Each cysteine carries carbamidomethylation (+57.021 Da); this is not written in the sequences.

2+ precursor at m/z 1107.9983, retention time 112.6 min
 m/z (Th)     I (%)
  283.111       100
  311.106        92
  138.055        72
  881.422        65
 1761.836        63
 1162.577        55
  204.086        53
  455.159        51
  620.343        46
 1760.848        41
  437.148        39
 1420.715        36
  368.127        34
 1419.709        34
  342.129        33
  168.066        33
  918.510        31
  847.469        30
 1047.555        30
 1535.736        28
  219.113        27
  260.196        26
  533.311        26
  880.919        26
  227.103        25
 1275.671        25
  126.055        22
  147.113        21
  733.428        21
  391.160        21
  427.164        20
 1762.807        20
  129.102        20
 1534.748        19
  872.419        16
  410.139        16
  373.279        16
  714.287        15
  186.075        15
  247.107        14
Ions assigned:
y1 +K	147.11
y2 +L	260.20
y3 +I	373.28
y4 +C	533.31
y5 +S	620.34
y6 +L	733.43
y7 +N	847.47
y8 +A	918.51
y9 +E	1047.56
y10 +D	1162.58
y11 +I	1275.67
y13 +GS	1419.71
y14 +D	1534.75
y16 +PE	1760.85
y16++	880.92
b2 +M[Oxidation]Y	311.11
b3 +G	368.13
b4 +S	455.16
y1-H2O	129.10
b2-CH4SO	247.11
b4-CH4SO	391.16
b4-H2O	437.15
a2	283.11
a4	427.16
internal PE	227.10
internal PED	342.13
y13 isotope	1420.72
y16 isotope	1761.84
Peptide call: M[Oxidation]YGSPEDGSIDEANLSCILK (high)
PTMs: oxidation on M1; Molecular formula: C92H147N23O36S2; Monoisotopic mass: 2213.9821 Da; Cleavages seen: 16 of 19; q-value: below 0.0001; Protein: Lysophosphatidylcholine acyltransferase 1 (Lpcat1, Q3TFD2); Protein positions: 427-446; Precursor neutral mass: 2213.982 Da

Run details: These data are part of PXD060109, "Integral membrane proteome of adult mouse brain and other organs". Species of origin: Mus musculus. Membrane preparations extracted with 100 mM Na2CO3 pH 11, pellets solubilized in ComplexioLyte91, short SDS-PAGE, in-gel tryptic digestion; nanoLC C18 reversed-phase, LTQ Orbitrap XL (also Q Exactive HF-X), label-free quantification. The proteins underwent trypsin digestion.